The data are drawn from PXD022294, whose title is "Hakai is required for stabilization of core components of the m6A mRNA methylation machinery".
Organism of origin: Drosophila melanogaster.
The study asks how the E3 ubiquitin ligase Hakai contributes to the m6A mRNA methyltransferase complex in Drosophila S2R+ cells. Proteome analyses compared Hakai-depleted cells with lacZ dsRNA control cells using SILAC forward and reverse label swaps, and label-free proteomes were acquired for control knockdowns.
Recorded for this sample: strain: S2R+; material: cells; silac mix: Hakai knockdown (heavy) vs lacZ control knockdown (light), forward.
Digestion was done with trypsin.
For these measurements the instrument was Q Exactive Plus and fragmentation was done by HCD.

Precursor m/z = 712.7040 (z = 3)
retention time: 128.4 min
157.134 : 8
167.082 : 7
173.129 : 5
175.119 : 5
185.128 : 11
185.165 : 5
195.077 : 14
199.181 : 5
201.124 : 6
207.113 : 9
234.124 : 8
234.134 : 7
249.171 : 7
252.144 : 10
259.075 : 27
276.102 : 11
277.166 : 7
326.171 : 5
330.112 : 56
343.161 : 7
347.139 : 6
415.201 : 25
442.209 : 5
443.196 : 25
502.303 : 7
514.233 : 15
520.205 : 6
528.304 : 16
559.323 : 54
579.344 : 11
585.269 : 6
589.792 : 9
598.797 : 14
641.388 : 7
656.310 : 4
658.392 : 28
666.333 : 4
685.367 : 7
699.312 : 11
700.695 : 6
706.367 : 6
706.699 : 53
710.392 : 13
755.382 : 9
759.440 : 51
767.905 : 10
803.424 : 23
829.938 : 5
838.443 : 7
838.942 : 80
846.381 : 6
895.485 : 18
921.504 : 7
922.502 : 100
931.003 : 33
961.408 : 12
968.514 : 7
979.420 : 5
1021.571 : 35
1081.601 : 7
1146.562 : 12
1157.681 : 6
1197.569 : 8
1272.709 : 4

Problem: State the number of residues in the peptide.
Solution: The peptide has 19 residues.

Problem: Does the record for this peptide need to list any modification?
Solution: Yes. Present: oxidation on M2, a heavy SILAC label on K10 and a heavy SILAC label on R19.

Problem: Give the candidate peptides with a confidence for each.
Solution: QM[Oxidation]AIAADFDK[Label:13C(6)15N(2)]VYTVGAVFR[Label:13C(6)15N(4)]
ID confidence: 99%

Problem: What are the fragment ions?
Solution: {"int TV-28": 173.129, "y1": 185.128, "int TV": 201.124, "int DK[Label:13C(6)15N(2)]": 252.144, "b2-17": 259.075, "b2": 276.102, "b3-17": 330.112, "b3": 347.139, "b4-18": 442.209, "b4-17": 443.196, "y4": 502.303, "b5-17": 514.233, "y5": 559.323, "y10^2": 579.344, "b6-17": 585.269, "b11-18^2": 598.797, "y6": 658.392, "b7-18": 699.312, "prec-18^3": 706.699, "y12^2": 710.392, "y7": 759.440, "y13^2": 767.905, "y14^2": 803.424, "y15-18^2": 829.938, "y15^2": 838.942, "b8-18": 846.381, "y16^2": 895.485, "y8": 922.502, "y17^2": 931.003, "b9-18": 961.408, "b9": 979.420, "y9": 1021.571, "y10": 1157.681, "b11-17": 1197.569, "y11": 1272.709}

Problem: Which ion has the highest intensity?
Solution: The peak at m/z 922.502 is assigned to y8, which represents the last 8 residues (YTVGAVFR), charge 1+.